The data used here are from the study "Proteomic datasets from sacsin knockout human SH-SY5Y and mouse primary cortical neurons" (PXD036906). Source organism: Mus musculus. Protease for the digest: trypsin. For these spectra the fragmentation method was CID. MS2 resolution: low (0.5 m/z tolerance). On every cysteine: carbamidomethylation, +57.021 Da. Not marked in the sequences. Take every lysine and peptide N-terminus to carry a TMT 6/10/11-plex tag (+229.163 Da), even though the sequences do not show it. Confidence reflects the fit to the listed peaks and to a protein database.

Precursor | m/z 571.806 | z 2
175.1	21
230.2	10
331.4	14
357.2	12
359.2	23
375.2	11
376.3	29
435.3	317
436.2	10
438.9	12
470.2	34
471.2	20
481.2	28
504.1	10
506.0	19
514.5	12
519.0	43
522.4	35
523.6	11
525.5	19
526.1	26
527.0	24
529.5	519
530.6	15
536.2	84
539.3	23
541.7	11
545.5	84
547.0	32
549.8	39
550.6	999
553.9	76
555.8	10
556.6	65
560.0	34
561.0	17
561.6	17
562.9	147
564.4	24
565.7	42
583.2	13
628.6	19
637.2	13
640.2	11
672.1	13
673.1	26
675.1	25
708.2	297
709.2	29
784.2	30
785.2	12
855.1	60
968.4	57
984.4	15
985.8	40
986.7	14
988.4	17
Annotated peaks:
175.1 → y1 +R
435.3 → y3 +FL
784.2 → y6 +FSD
359.2 → b1 +E
708.2 → b4 +FSD
855.1 → b5 +F
968.4 → b6 +L
562.9 → precursor-H2O++
436.2 → y3 isotope
709.2 → b4 isotope
785.2 → y6 isotope
Sequence: EFSDFLR (confidence 85%); EFSDIFR (confidence 5%)
The fragments do not clearly separate these candidates.
Theoretical neutral mass: 1141.5971 Da; Matched intensity: 27%; Bonds covered: 4 of 6; Organism: Mus musculus; Observed mass: 1141.597 Da